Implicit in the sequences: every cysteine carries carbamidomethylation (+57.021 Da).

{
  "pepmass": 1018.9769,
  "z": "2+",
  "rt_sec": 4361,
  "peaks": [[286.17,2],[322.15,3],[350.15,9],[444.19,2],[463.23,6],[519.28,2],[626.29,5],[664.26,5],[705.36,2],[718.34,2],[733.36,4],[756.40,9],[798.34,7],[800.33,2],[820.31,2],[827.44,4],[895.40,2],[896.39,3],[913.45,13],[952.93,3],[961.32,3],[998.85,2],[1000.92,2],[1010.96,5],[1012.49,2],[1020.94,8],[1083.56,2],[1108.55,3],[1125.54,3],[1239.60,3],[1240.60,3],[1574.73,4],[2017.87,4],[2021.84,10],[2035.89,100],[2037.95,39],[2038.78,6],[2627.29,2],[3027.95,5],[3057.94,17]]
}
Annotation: [(756.40, "y7"), (827.44, "y8 +A"), (1239.60, "y12"), (1574.73, "y15 +YGD"), (350.15, "b2 +YW"), (463.23, "b3 +I"), (626.29, "b4 +Y"), (798.34, "b6 +GD"), (895.40, "b7 +P"), (322.15, "a2"), (1240.60, "y12 13C")]
Top hit: YWIYGDPEADAPPAMNVK (confidence 0.90)
Modifications: none
Molecular formula: C94H133N21O28S
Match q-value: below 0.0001
Precursor neutral mass: 2035.939 Da
Order not fixed by the main ion series: Y1-W2, G5-D6, E8-D10, P12-K18

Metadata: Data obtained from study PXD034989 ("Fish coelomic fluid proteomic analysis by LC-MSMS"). The proteins had been digested by trypsin. Measurements were performed with timsTOF Pro as the instrument.